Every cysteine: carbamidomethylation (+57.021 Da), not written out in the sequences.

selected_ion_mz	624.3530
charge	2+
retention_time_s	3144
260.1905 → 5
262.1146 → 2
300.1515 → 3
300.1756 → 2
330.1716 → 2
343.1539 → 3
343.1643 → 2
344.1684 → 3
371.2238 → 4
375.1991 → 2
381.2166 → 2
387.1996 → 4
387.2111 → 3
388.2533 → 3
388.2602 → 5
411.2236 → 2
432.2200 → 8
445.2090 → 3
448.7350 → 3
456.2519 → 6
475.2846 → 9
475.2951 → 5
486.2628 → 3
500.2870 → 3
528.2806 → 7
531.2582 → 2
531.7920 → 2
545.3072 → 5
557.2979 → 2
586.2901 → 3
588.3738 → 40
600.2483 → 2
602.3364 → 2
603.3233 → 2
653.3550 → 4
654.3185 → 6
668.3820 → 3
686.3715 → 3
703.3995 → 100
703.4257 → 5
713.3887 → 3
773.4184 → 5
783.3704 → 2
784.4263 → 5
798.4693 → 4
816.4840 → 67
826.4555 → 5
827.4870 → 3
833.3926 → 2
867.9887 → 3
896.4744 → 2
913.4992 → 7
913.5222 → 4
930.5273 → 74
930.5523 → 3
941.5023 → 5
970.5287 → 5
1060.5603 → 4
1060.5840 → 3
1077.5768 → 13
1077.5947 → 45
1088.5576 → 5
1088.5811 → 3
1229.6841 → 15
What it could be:
  GIFNIDLSQIK (99%)
Mods: none; Chemical formula: C57H94N14O17; Precursor error: -0.6 ppm; Intensity explained: 69%; Cleavages seen: 7 of 10; Observed mass: 1246.691 Da; Residues the ladder does not order: G1-I2, Q9-K11
Peaks accounted for: 703.3995 -> y6, 930.5273 -> y8, 816.4840 -> y7, 1077.5947 -> y9, 588.3738 -> y5, 475.2846 -> y4, 432.2200 -> b4, 913.4992 -> y8-NH3, 528.2806 -> b5-NH3, 545.3072 -> b5, 773.4184 -> b7, 798.4693 -> y7-H2O, 1060.5603 -> y9-NH3, 371.2238 -> y3-NH3, 388.2533 -> y3, 686.3715 -> y6-NH3, 300.1756 -> b3-H2O

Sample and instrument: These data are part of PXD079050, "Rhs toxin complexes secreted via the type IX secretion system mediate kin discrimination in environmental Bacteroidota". The material is from Chryseobacterium nematophagum. Sample details: material: culture supernatant (secreted proteins); genotype: wild type; time: overnight culture; extract: TCA precipitation. The enzyme used for digestion was trypsin. Measured on timsTOF HT.